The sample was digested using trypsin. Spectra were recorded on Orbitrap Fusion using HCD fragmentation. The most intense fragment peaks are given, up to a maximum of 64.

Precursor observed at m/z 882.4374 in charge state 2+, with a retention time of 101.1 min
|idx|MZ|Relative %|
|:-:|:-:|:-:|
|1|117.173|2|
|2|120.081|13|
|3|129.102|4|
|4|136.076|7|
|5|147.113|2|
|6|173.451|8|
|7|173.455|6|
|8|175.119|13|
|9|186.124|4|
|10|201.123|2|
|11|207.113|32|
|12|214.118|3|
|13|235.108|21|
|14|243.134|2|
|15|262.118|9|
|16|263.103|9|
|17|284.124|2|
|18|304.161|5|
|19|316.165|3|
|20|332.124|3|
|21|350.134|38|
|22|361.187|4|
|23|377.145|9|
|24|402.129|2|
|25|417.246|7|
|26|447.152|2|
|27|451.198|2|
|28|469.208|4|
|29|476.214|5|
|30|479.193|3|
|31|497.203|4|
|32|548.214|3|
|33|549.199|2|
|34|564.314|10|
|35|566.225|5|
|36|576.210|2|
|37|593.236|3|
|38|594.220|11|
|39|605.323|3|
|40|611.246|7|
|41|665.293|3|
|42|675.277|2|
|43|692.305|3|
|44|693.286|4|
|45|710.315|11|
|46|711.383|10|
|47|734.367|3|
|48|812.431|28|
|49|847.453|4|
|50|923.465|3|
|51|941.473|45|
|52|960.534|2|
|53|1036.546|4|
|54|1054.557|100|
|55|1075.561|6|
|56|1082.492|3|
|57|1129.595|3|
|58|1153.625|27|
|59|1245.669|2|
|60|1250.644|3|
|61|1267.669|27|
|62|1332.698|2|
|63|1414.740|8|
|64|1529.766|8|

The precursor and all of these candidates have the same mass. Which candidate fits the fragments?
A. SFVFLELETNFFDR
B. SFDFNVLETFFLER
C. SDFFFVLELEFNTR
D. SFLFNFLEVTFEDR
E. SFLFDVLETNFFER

Candidate B. Number of matched b and y ions: 3 for A, 17 for B, 5 for C, 3 for D and 4 for E.

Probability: 99%
Explained peaks: immonium F at 120.081, y1 at 175.119, int. NV-CO at 186.124, a2 at 207.113, int. NV at 214.118, b2 at 235.108, int. LE at 243.134, int. FN at 262.118, int. FD at 263.103, y2 at 304.161, b3-H2O at 332.124, b3 at 350.134, int. FNV at 361.187, int. DFN at 377.145, y3 at 417.246, a4 at 469.208, int. DFNV at 476.214, b4-H2O at 479.193, b4 at 497.203, y4 at 564.314, b5-H2O at 593.236, b5-NH3 at 594.220, b5 at 611.246, b6-H2O at 692.305, b6-NH3 at 693.286, b6 at 710.315, y5 at 711.383, y6 at 812.431, y7-H2O at 923.465, y7 at 941.473, y8-H2O at 1036.546, y8 at 1054.557, y9 at 1153.625, y10-NH3 at 1250.644, y10 at 1267.669, y11 at 1414.740, y12 at 1529.766